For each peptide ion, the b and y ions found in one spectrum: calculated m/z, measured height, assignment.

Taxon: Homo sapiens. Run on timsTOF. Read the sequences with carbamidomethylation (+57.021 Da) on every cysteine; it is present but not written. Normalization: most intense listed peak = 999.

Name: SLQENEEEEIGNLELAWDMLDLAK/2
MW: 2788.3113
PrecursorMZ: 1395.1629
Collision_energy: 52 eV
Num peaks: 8
572.27 564 b5
690.39 999 y6
701.31 299 b6
830.35 652 b7
1062.53 503 y9
1088.44 217 b9
1201.52 292 b10
1372.59 523 b12

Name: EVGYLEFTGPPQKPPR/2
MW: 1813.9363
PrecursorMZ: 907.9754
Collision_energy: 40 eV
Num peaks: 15
272.17 503 y2
369.22 217 y3
449.20 584 b4
497.32 999 y4
691.33 523 b6
722.43 367 y6
819.48 496 y7
876.51 353 y8
939.45 238 b8
977.55 537 y9
996.47 292 b9
1124.62 333 y10
1253.66 482 y11
1318.63 517 b12
1366.75 156 y12

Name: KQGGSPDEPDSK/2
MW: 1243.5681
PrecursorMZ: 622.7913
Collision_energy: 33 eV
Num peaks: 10
234.14 402 y2
257.16 314 b2
349.17 566 y3
555.29 280 b6
670.32 134 b7
690.29 244 y6
896.41 414 b9
1011.44 999 b10
1098.47 228 b11
1116.48 137 y11

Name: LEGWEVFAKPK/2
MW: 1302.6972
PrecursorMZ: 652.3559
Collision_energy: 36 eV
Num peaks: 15
243.13 180 b2
244.17 659 y2
300.16 371 b3
372.26 387 y3
443.30 574 y4
486.23 371 b4
590.37 398 y5
615.28 325 b5
689.43 999 y6
714.35 410 b6
818.48 896 y7
861.41 134 b7
1004.56 210 y8
1061.58 719 y9
1190.62 230 y10

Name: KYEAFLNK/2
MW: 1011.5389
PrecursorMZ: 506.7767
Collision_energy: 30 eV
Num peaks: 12
261.16 215 y2
292.17 700 b2
374.24 175 y3
421.21 457 b3
492.25 220 b4
521.31 339 y4
592.35 999 y5
639.31 198 b5
721.39 423 y6
752.40 158 b6
866.44 926 b7
884.45 508 y7

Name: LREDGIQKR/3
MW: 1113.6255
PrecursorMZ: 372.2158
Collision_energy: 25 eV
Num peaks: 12
216.14 398 y3²⁺
301.19 531 y5²⁺
303.21 460 y2
399.24 180 b3
423.23 195 y7²⁺
431.27 581 y3
501.28 277 y8²⁺
514.26 367 b4
544.36 261 y4
571.28 999 b5
684.37 238 b6
812.43 254 b7